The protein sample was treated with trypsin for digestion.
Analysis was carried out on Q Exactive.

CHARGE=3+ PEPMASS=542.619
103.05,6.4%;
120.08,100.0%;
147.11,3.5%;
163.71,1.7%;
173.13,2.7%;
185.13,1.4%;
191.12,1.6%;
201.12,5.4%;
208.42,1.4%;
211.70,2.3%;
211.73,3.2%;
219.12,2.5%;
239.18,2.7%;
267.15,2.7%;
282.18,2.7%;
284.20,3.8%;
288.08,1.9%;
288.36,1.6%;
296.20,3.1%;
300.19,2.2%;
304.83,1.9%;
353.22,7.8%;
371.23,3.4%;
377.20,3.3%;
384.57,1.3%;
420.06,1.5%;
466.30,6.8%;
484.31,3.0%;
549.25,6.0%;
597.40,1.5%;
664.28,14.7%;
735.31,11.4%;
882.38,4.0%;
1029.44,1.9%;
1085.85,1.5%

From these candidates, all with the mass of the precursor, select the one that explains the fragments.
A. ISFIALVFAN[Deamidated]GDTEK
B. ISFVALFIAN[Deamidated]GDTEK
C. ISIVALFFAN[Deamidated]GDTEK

Candidate C: ISIVALFFAN[Deamidated]GDTEK. b and y ions that find a matching peak: 7 for A, 6 for B and 10 for C.

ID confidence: 99%
Interpreted peaks:
147.11 y1
377.20 y3
549.25 y5
664.28 y6
735.31 y7
882.38 y8
1029.44 y9
201.12 b2
484.31 b5
597.40 b6
296.20 b3-H2O
466.30 b5-H2O
173.13 a2
185.13 AL internal
284.20 IVA internal
288.08 N[Deamidated]GD internal
371.23 SIVA internal
120.08 F immonium